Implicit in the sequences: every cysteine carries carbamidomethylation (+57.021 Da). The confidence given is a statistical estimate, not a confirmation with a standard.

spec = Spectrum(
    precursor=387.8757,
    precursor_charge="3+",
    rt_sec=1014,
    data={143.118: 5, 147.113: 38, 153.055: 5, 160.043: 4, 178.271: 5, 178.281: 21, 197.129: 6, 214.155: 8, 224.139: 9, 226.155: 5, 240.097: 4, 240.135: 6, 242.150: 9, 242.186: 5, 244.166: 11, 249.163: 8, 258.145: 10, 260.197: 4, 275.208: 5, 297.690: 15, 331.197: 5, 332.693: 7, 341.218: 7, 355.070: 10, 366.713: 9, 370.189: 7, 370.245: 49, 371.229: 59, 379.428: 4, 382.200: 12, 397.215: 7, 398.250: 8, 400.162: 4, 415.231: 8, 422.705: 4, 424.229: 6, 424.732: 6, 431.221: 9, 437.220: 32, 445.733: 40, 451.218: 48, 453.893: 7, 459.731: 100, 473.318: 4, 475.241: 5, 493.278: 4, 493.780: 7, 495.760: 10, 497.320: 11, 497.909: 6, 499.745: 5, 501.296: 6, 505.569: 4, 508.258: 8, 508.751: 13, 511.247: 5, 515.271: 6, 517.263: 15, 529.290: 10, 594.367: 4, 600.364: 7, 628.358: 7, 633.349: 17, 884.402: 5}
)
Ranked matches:
#1 (carb)-RYERVGGGPK (confidence 30%)
Measured neutral mass: 1160.605 Da
Annotation:
b8²⁺ 459.731
b8-NH3²⁺ 451.218
y1 147.113
precursor-NH3³⁺ 382.200
y2 244.166
b7²⁺ 431.221
y7³⁺ 224.139
b9²⁺ 508.258
y5 415.231
b9-NH3²⁺ 499.745
y2-H2O 226.155
b7-NH3²⁺ 422.705

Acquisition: The study covers Homo sapiens and Mus musculus. Conditions of this sample: genotype: JMJD5 wild type. Protease for the digest: trypsin. The instrument in this experiment was Orbitrap Fusion Lumos; ions were fragmented by HCD.